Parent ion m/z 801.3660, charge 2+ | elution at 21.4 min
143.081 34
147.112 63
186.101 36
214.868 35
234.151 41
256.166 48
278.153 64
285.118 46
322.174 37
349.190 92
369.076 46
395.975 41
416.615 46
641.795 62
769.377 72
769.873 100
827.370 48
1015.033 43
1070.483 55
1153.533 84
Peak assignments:
b2: 143.081
y1: 147.112
b3: 256.166
y2: 278.153
y3: 349.190
y7: 827.370
y9: 1070.483
y10-CH4SO: 1153.533
Call: AALEM[Oxidation]DKNNSYAMK
Estimated probability: 99%
Runners-up: none close
PTMs: oxidation on M5
Monoisotopic mass: 1600.7225 Da
Precursor error: -3.2 ppm
Explained intensity: 45%
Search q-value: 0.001
Order taken from the database: E4-M5, D6-K7, N8-Y11

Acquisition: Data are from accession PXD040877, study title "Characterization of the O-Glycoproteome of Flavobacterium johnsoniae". The biological material was derived from Flavobacterium johnsoniae UW101. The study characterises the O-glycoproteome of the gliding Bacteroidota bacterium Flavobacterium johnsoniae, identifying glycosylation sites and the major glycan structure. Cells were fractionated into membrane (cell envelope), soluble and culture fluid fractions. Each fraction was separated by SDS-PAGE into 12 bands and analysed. Digestion: trypsin. These spectra were measured on Orbitrap Fusion Lumos.